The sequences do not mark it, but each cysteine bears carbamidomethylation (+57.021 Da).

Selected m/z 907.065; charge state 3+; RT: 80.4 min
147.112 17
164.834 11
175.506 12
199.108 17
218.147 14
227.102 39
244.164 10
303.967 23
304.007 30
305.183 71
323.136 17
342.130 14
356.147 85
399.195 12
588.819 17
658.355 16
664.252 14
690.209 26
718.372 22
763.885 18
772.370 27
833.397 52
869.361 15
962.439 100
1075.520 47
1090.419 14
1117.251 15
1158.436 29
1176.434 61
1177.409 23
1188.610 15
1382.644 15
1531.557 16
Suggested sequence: EPNPEDEDYSPEELLEDENAVSAK (strong)
Modified residues: none
Elemental formula: C114H171N27O50
Intensity explained: 72%
Organism: Bos taurus
Neutral mass: 2718.173 Da
Stretches of unproven order: E1-P2, N3-S10, P11-E13, E18-V21
Fragment matches:
147.112 17 y_1
164.834 11 ?
175.506 12 ?
199.108 17 a_2
218.147 14 y_2
227.102 39 b_2
244.164 10 ?
303.967 23 ?
304.007 30 ?
305.183 71 y_3
323.136 17 b_3-18
342.130 14 PED internal
356.147 85 PEE internal
399.195 12 ?
588.819 17 ?
658.355 16 ?
664.252 14 b_6-18
690.209 26 ?
718.372 22 y_7
763.885 18 ?
772.370 27 y_14^2
833.397 52 y_8
869.361 15 ?
962.439 100 y_9
1075.520 47 y_10
1090.419 14 ?
1117.251 15 ?
1158.436 29 b_10-18
1176.434 61 b_10
1177.409 23 ?
1188.610 15 y_11
1382.644 15 ?
1531.557 16 b_13

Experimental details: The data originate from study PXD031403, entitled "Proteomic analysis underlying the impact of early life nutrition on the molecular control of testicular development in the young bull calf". The sample derives from Bos taurus. The sample: material: testes parenchyma. The digest was prepared with trypsin. Acquisition: HCD on Q Exactive.